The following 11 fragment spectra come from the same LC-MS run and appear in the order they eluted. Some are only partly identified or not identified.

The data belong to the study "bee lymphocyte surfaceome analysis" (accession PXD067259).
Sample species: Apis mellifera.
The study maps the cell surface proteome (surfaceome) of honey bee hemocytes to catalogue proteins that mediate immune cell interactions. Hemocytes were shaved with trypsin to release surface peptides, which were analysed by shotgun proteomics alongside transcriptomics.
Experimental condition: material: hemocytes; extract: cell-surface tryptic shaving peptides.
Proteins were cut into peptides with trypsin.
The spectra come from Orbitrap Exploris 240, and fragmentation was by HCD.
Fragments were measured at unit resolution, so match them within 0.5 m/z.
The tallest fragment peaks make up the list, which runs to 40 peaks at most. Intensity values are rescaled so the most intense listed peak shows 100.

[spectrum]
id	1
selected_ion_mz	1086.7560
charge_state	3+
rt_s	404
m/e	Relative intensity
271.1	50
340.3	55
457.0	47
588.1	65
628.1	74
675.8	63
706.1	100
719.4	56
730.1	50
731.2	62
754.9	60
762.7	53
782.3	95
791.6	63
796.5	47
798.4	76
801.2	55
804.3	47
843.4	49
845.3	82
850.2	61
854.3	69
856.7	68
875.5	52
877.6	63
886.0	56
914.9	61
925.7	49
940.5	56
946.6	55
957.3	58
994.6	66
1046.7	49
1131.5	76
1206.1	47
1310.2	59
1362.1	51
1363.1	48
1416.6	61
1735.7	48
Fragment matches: no ion series assigned
Match: no confident match

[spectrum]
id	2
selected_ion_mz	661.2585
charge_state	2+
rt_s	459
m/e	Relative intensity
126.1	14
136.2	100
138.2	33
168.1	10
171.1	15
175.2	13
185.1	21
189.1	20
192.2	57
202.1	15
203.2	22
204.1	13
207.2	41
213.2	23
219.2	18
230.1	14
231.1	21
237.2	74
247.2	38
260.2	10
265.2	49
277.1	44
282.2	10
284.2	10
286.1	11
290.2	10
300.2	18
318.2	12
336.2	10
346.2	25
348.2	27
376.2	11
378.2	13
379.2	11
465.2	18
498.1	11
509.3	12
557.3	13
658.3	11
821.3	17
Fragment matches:
y2-H2O: 189.1
y2: 207.2
a2: 237.2
b2-H2O: 247.2
b2: 265.2
y3-H2O: 318.2
y3: 336.2
b3-H2O: 376.2
y4-H2O: 465.2
b4: 509.3
b8-H2O: 821.3
Match: YTEDSTAAM[Oxidation]ETS, fairly high, 90%
PTMs: oxidation on M9
Formula: C52H80N12O26S
Precursor error: -0.2 ppm
Intensity explained: 33%
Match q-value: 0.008
Species: Apis mellifera
Residues whose order the peaks leave open: Y1-T2, E3-D4, S5-M9, T11-S12

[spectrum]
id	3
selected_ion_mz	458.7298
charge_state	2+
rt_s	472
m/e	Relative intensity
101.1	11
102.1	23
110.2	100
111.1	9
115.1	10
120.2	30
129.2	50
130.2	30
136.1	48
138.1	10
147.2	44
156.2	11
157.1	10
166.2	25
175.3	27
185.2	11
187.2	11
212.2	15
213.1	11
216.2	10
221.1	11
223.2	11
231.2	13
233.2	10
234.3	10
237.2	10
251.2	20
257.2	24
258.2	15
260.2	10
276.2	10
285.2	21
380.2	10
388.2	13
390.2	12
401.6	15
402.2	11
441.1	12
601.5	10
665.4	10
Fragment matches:
immonium F: 120.2
y1-H2O: 129.2
y1: 147.2
a2: 257.2
y4²⁺: 260.2
y2: 276.2
b2: 285.2
b3-H2O: 380.2
y3: 390.2
Match: HFIENEK, fairly high, 85%
PTMs: none
Formula: C41H61N11O13
Precursor error: +0.0 ppm
Intensity explained: 28%
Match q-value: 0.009
Species: Apis mellifera
Residues whose order the peaks leave open: H1-F2

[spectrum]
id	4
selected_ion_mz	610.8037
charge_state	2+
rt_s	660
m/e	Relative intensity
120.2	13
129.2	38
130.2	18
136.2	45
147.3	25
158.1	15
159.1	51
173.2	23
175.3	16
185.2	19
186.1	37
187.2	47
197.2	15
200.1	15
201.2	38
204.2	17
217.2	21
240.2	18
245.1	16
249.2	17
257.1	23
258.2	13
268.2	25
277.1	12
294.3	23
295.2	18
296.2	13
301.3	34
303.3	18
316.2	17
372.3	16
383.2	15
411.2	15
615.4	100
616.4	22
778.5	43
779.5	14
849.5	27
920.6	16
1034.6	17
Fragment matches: no ion series assigned
Match: no confident match

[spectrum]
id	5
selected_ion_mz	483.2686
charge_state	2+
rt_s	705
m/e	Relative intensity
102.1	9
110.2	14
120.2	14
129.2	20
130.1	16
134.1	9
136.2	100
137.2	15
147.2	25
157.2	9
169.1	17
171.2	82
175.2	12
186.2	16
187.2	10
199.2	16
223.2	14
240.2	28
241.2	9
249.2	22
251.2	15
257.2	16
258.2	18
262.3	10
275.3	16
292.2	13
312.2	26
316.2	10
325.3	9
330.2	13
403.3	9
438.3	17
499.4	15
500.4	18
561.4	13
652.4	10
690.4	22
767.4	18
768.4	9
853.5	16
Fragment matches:
y1-H2O: 129.2
immonium Y: 136.2
y1: 147.2
a2: 171.2
b2: 199.2
y2-H2O: 257.2
y2-NH3: 258.2
y2: 275.3
y3: 438.3
y5: 652.4
y6: 767.4
y6 iso1: 768.4
Match: VVDTLYQK, fairly high, 90%
PTMs: none
Formula: C44H72N10O14
Precursor error: -0.3 ppm
Intensity explained: 46%
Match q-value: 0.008
Species: Apis mellifera
Residues whose order the peaks leave open: T4-L5

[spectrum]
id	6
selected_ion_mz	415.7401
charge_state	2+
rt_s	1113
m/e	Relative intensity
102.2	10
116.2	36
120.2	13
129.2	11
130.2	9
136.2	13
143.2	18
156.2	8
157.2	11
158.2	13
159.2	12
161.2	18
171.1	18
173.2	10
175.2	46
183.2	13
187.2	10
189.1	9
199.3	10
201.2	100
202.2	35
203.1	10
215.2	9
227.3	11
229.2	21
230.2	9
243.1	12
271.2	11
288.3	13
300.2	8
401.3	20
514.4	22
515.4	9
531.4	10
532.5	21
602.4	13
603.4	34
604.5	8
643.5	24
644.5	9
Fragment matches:
y1-H2O: 157.2
y1-NH3: 158.2
y1: 175.2
a2: 201.2
b2: 229.2
b3: 300.2
y5: 531.4
y6: 602.4
Match: DLASIGVR, very low, 30%

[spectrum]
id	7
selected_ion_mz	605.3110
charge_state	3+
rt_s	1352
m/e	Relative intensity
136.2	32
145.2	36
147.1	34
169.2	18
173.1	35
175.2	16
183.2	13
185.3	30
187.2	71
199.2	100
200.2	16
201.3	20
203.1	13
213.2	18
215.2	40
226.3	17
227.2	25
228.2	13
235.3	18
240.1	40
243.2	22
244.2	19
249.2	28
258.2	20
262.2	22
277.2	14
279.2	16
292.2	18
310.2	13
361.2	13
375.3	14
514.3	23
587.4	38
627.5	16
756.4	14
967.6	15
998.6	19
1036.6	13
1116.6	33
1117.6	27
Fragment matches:
y1: 147.1
a2: 199.2
b2: 227.2
y2-H2O: 258.2
b3-H2O or y5²⁺: 310.2
y10: 1116.6
y10 iso1: 1117.6
Match: LITLEKPNGNDDDLEK, low, 45%

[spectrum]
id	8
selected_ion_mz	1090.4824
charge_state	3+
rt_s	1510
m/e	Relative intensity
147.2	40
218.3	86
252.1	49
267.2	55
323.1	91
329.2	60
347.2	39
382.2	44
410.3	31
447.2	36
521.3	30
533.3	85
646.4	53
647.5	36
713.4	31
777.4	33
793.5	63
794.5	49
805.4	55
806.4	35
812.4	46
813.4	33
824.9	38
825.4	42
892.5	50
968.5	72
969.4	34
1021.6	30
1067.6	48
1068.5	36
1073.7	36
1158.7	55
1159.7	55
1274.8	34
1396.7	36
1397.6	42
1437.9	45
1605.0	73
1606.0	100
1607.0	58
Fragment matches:
y1: 147.2
y2: 218.3
y5²⁺: 267.2
y3: 347.2
b4-H2O: 410.3
y5: 533.3
y6: 646.4
y7: 793.5
b7-H2O: 805.4
b7-H2O iso1: 806.4
y8: 892.5
b8-H2O: 968.5
b8-H2O iso1: 969.4
y9: 1021.6
y10: 1158.7
b12-H2O: 1396.7
b24²⁺ or b12-NH3: 1397.6
y14: 1605.0
Match: EPNSEEHYVNSQHNPAYDHEVFLGEEAK, fairly high, 90%
PTMs: none
Formula: C142H201N39O51
Precursor error: -2.4 ppm
Intensity explained: 48%
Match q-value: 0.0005
Species: Apis mellifera
Residues whose order the peaks leave open: E1-N14, P15-D18, G24-E25

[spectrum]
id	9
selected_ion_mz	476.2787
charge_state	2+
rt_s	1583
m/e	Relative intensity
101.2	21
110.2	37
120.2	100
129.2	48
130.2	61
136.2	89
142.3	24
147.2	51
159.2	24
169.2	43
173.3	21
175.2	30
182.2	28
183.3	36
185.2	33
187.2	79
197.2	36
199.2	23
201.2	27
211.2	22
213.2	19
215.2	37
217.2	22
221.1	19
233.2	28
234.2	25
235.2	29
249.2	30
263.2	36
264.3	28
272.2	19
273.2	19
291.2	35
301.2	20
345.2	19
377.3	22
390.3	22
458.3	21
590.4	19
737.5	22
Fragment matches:
immonium F: 120.2
y1-H2O: 129.2
y1: 147.2
a2: 187.2
b2-H2O: 197.2
b2: 215.2
y2-NH3: 217.2
y3: 291.2
y4: 390.3
y6: 590.4
y7: 737.5
Match: LTFISVGSK, high, 98%
PTMs: none
Formula: C44H74N10O13
Precursor error: -0.9 ppm
Intensity explained: 36%
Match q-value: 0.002
Species: Apis mellifera
Residues whose order the peaks leave open: L1-T2, I4-S5, G7-S8

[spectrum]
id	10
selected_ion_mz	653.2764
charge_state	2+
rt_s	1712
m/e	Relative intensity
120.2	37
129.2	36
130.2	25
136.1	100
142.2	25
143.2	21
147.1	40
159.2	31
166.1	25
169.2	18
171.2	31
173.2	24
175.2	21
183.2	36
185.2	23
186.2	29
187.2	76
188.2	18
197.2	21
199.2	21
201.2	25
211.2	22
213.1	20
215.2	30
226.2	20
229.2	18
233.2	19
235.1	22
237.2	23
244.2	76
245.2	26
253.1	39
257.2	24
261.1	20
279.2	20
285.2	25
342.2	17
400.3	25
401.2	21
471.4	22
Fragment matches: no ion series assigned
Match: not identified

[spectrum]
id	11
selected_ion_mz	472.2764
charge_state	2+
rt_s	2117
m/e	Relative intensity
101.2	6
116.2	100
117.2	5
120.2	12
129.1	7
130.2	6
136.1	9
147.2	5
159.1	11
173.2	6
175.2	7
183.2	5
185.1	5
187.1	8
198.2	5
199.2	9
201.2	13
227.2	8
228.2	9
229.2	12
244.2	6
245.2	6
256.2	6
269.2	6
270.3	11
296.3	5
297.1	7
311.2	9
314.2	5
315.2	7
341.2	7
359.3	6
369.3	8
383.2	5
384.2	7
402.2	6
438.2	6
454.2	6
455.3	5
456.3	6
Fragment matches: no ion series assigned
Match: unknown